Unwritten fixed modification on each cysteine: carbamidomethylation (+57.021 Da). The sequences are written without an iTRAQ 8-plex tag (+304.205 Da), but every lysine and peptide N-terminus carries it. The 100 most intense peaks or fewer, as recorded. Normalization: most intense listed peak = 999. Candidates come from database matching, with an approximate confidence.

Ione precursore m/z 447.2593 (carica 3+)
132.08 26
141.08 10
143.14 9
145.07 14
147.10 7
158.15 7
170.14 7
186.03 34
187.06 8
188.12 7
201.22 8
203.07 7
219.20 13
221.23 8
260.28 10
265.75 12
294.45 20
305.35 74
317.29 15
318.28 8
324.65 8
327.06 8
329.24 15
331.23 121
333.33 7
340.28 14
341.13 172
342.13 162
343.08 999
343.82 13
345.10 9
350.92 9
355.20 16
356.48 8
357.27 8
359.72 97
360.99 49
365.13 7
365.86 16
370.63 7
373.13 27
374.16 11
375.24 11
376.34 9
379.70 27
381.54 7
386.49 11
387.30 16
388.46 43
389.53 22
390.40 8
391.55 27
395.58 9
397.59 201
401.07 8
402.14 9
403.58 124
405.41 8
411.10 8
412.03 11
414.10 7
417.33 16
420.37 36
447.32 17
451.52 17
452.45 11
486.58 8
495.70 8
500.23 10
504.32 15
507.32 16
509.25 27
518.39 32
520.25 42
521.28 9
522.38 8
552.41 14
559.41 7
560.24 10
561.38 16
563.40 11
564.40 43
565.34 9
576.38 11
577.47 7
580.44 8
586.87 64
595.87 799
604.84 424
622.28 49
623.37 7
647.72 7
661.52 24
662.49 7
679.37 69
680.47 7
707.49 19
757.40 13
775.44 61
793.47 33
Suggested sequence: DSDGPKL
How sure: secure
Mods: only the fixed ones | Chemical formula: C44[13C]14H98N14[15N]2O19 | Theoretical neutral mass: 1338.7605 Da | Precursor mass error: -3.3 ppm | Matched intensity: 38% | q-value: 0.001 | Protein match: Protein HTATIP2 (Htatip2, B0BNF8) | Observed mass: 1338.756 Da
Matched peaks: 132.08 y1; 564.40 y2; 661.52 y3; 359.72 y4²⁺; 420.37 b1; 622.28 b3; 679.37 b4; 604.84 b6²⁺; 379.70 b5-H2O²⁺; 595.87 b6-H2O²⁺; 331.23 b4-H2O²⁺ or y3²⁺; 565.34 y2 13C; 623.37 b3 13C; 662.49 y3 13C; 680.47 b4 13C

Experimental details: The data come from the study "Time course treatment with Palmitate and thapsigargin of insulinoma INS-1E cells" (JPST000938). The sample was sourced from Rattus rattus. The sample: material: INS-1E insulinoma cells; strain: INS-1E. Protease used: trypsin. Instrument: LTQ Orbitrap Velos (fragmentation by CID). MS2 resolution: low (0.5 m/z tolerance).